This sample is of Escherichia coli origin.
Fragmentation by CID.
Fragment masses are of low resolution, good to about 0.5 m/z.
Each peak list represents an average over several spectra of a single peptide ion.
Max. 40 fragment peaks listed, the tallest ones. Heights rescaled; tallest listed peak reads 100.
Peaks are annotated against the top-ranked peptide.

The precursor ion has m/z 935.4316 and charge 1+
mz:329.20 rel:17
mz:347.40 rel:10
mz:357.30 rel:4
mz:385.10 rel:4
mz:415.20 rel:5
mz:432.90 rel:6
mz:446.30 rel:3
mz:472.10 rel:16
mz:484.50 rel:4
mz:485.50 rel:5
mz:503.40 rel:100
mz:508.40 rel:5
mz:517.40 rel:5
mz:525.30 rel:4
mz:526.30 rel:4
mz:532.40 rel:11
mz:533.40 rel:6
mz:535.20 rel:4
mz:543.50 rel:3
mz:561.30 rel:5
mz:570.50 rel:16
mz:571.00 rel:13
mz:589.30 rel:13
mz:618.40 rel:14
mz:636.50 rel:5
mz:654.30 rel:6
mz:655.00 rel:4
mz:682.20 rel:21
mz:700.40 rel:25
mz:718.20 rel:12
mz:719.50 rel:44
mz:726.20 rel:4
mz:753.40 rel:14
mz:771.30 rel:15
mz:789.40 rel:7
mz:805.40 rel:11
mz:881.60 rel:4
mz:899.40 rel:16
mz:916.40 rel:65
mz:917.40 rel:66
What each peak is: 347.40 y3 +EAK; 503.40 y5 +GV; 618.40 y6 +D; 719.50 y7 +T; 589.30 b6; 718.20 b7 +E; 329.20 y3-H2O; 415.20 b4-H2O; 472.10 b5-H2O; 700.40 b7-H2O; 771.30 b8-H2O; 917.40 precursor-H2O
Proposed sequence: SETDGVEAK (prob. 99%)
Chemical formula: C37H62N10O18 | Monoisotopic mass: 934.4244 Da | Matched intensity: 56% | Cleavages seen: 5 of 8 | From protein: Protein YciE (yciE, P21363) | Location: 159-167 | Stretches of unproven order: S1-E2, G5-V6, A8-K9